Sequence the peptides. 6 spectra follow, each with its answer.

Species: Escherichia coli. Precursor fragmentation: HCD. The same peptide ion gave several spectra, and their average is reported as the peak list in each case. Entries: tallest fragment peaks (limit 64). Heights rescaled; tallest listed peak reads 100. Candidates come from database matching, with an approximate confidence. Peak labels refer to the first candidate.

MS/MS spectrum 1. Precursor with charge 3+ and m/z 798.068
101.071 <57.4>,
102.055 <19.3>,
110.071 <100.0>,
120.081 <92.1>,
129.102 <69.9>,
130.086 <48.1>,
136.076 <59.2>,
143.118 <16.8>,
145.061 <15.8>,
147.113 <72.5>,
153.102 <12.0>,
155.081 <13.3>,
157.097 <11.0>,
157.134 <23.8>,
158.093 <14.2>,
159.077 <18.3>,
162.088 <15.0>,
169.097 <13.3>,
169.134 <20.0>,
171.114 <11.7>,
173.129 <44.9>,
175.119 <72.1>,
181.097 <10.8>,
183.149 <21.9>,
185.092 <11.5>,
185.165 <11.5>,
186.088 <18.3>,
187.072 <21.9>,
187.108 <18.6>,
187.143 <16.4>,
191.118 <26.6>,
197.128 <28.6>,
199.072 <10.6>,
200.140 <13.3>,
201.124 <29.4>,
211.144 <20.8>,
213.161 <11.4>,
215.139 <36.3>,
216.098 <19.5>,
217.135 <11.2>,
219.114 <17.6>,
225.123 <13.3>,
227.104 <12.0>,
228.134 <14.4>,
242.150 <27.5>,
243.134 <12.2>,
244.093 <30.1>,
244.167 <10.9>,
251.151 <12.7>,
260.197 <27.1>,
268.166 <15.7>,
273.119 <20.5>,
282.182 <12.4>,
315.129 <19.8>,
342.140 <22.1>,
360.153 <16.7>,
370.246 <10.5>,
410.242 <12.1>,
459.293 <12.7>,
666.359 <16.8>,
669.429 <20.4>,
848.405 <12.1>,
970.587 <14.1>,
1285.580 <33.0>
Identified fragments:
| m/z | ion |
|---|---|
| 101.071 | imm Q |
| 102.055 | imm E |
| 110.071 | imm H |
| 120.081 | imm F |
| 129.102 | y1-H2O |
| 130.086 | y1-NH3 |
| 145.061 | b2 |
| 147.113 | y1 |
| 260.197 | y2 |
| 273.119 | b3 |
| 282.182 | int. PLA |
| 342.140 | b4-H2O |
| 360.153 | b4 |
| 370.246 | y3-H2O |
| 410.242 | int. PLAQ |
| 459.293 | y4 |
| 669.429 | y6 |
| 1285.580 | b12 |
ID: SGQSVIFNESVDHGPFPLAQLK, carrying a sodium ion in place of a proton (+21.982 Da) at an undetermined site, very likely

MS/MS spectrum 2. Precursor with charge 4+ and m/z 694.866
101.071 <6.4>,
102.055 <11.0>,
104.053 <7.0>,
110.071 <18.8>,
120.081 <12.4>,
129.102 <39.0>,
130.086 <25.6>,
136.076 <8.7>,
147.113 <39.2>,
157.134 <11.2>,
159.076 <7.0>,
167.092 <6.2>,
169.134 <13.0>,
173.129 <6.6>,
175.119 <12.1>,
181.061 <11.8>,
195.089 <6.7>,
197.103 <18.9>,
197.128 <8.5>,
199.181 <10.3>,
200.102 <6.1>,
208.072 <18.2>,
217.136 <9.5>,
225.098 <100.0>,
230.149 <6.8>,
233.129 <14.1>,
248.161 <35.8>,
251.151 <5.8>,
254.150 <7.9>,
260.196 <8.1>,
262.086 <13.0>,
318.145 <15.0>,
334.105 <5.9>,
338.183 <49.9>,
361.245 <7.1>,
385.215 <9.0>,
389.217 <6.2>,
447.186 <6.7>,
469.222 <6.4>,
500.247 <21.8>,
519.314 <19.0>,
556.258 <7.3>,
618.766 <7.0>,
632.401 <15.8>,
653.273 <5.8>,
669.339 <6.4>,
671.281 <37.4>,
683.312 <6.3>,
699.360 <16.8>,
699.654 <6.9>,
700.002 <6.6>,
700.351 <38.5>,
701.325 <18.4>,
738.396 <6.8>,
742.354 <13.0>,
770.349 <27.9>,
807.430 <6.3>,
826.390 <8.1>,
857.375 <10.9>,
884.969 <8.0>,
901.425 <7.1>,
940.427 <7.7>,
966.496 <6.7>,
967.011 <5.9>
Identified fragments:
| m/z | ion |
|---|---|
| 104.053 | imm M |
| 110.071 | imm H |
| 129.102 | y1-H2O |
| 130.086 | y1-NH3 |
| 136.076 | imm Y |
| 147.113 | y1 |
| 159.076 | int. SA |
| 197.103 | a2 |
| 225.098 | b2 |
| 230.149 | y2-H2O |
| 248.161 | y2 |
| 251.151 | int. HL |
| 334.105 | int. MSD |
| 338.183 | b3 |
| 361.245 | y3 |
| 447.186 | int. LMSD |
| 469.222 | b4 |
| 519.314 | y5 |
| 556.258 | b5 |
| 632.401 | y6 |
| 653.273 | b6-H2O |
| 671.281 | b6 |
| 742.354 | a7 |
| 770.349 | b7 |
ID: SHLMSDVP[Oxidation]YGVLLSGGLDSSIISAITK, very likely

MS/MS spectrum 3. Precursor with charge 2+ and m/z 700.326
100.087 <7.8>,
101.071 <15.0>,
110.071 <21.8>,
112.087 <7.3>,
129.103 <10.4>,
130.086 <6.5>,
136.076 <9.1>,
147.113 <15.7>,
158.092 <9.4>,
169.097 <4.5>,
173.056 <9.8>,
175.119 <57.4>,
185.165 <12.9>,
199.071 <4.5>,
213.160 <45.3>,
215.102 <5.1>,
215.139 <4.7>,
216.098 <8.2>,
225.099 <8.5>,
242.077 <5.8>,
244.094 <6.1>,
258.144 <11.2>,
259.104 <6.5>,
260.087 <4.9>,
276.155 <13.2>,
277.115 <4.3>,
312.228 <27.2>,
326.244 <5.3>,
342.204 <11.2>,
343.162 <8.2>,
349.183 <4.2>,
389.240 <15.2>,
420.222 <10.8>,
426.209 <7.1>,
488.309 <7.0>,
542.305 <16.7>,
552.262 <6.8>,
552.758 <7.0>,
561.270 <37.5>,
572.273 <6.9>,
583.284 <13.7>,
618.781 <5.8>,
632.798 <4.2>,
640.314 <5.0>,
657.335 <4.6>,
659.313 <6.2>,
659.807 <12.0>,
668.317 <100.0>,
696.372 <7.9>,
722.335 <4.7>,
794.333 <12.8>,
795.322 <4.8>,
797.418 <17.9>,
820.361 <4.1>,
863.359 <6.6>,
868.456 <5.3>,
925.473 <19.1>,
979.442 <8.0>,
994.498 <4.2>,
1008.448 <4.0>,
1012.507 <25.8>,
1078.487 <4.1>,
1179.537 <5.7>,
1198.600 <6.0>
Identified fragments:
| m/z | ion |
|---|---|
| 101.071 | imm Q |
| 112.087 | imm R-NH3 |
| 136.076 | imm Y |
| 158.092 | y1-NH3 |
| 173.056 | b2 |
| 175.119 | y1 |
| 216.098 | int. SGA |
| 242.077 | b3-H2O |
| 260.087 | b3 |
| 349.183 | y3 |
| 420.222 | y4 |
| 583.284 | y5 |
| 696.372 | y6 |
| 797.418 | y7 |
| 868.456 | y8 |
| 925.473 | y9 |
| 994.498 | y10-H2O |
| 1012.507 | y10 |
ID: N[Deamidated]GSQSGATLYASSR, near certain

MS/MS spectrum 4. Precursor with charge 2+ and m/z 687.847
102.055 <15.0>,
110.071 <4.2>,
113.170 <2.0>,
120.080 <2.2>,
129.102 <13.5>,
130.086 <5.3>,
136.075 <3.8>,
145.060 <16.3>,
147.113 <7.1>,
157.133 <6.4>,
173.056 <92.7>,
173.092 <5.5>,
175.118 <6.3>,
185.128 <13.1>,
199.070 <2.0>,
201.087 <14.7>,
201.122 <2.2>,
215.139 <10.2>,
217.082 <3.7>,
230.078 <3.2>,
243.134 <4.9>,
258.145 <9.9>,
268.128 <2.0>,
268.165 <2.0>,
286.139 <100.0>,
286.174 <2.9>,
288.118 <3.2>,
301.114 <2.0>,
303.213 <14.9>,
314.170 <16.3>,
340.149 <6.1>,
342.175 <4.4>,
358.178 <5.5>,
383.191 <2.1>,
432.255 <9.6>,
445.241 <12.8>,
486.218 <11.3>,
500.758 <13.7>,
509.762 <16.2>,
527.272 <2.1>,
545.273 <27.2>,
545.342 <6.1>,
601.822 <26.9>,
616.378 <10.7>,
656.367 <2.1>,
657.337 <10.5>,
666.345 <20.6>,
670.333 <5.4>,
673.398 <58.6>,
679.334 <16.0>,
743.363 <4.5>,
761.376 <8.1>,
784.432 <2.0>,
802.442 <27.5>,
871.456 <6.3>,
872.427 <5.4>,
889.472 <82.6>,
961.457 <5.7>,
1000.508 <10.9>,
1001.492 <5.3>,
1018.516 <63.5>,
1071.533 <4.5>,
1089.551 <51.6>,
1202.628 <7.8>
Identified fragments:
| m/z | ion |
|---|---|
| 102.055 | imm E |
| 129.102 | y1-H2O |
| 130.086 | y1-NH3 |
| 145.060 | a1 |
| 147.113 | y1 |
| 157.133 | int. LA-CO |
| 173.056 | b1 |
| 173.092 | int. AE-CO |
| 185.128 | int. LA |
| 199.070 | int. ES-H2O |
| 201.087 | int. AE |
| 215.139 | int. IE-CO |
| 217.082 | int. ES |
| 243.134 | int. IE |
| 258.145 | a2 |
| 268.128 | b2-H2O |
| 286.139 | b2 |
| 288.118 | int. AES |
| 303.213 | y2 |
| 314.170 | int. LAE |
| 432.255 | y3 |
| 445.241 | y8++ |
| 486.218 | b4 |
| 500.758 | y9-H2O++ |
| 509.762 | y9++ |
| 545.342 | y4 |
| 601.822 | y11++ |
| 616.378 | y5 |
| 656.367 | y6-NH3 |
| 673.398 | y6 |
| 679.334 | prec-NH3++ |
| 784.432 | y7-H2O |
| 802.442 | y7 |
| 871.456 | y8-H2O |
| 889.472 | y8 |
| 1000.508 | y9-H2O |
| 1001.492 | y9-NH3 |
| 1018.516 | y9 |
| 1071.533 | y10-H2O |
| 1089.551 | y10 |
| 1202.628 | y11 |
ID: [Carbamyl]-ELAESEGAIERK, near certain

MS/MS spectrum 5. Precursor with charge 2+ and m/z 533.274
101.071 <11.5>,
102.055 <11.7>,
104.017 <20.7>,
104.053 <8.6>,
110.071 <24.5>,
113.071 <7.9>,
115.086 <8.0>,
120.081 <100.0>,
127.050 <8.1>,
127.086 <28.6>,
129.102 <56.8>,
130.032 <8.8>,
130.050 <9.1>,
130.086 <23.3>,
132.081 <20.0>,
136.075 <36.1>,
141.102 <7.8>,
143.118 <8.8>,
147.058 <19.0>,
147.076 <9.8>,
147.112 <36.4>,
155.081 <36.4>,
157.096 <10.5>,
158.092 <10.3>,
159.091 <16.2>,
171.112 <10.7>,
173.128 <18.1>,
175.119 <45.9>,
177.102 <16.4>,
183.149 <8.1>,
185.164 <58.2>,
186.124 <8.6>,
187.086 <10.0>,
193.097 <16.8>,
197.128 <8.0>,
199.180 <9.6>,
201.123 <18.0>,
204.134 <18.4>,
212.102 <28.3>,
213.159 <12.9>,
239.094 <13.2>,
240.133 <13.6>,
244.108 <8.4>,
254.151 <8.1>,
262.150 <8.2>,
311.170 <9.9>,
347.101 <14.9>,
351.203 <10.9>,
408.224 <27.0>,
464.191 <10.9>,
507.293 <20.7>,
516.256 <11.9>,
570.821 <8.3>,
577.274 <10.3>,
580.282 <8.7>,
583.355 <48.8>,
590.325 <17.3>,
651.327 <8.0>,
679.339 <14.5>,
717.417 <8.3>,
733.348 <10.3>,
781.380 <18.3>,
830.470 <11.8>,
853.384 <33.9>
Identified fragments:
| m/z | ion |
|---|---|
| 120.081 | imm F |
| 129.102 | y1-H2O |
| 130.086 | y1-NH3 |
| 147.112 | y1 |
| 185.164 | a2 |
| 186.124 | y2-H2O |
| 204.134 | y2 |
| 213.159 | b2 |
| 254.151 | y5++ |
| 347.101 | int. C[Propionamide]GD |
| 351.203 | y3 |
| 408.224 | y4 |
| 507.293 | y5 |
| 679.339 | y7 |
| 853.384 | y8 |
ID: LVC[Propionamide]GDVGFGK, near certain

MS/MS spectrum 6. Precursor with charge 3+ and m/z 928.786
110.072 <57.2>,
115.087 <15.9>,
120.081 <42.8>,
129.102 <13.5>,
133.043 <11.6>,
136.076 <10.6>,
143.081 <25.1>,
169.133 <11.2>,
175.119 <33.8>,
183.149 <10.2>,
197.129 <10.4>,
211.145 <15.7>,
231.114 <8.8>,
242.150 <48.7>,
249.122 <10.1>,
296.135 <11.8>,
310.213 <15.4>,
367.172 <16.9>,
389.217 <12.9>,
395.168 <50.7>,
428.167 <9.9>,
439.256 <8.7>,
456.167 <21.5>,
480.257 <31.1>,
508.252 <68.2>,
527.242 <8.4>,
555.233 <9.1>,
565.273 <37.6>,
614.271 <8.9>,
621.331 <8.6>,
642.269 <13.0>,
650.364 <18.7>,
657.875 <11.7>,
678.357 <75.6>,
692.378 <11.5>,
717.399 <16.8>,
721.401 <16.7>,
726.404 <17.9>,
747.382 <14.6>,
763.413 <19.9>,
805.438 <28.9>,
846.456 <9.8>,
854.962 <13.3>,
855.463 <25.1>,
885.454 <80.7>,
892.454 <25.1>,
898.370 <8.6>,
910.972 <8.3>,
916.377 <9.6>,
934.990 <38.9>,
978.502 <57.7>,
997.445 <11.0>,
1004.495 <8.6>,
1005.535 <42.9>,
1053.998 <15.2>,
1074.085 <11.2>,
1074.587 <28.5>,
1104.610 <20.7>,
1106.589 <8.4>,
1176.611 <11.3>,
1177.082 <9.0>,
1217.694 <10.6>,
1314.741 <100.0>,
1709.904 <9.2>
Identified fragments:
| m/z | ion |
|---|---|
| 110.072 | imm H |
| 115.087 | int. AA-CO |
| 120.081 | imm F |
| 133.043 | imm C(cam) |
| 143.081 | int. AA |
| 175.119 | y1 |
| 183.149 | int. PL-CO |
| 211.145 | int. PL |
| 296.135 | int. SAH |
| 310.213 | int. PLV |
| 367.172 | a4 |
| 395.168 | b4 |
| 456.167 | int. C[Carbamidomethyl]SAH |
| 480.257 | a5 |
| 508.252 | b5 |
| 565.273 | b6 |
| 621.331 | y5 |
| 650.364 | a7 |
| 657.875 | y12++ |
| 678.357 | b7 |
| 692.378 | y6 |
| 717.399 | y13-H2O++ |
| 726.404 | y13++ |
| 763.413 | y7 |
| 805.438 | y15++ |
| 885.454 | y16++ |
| 892.454 | y8 |
| 898.370 | b9-H2O |
| 916.377 | b9 |
| 934.990 | y17++ |
| 978.502 | y18++ |
| 997.445 | b10-H2O |
| 1005.535 | y9 |
| 1053.998 | y19++ |
| 1104.610 | y10 |
| 1217.694 | y11 |
| 1314.741 | y12 |
ID: AGEHIGIC[Trioxidation]SVC[Carbamidomethyl]SAHPLVIEAALAFDR, near certain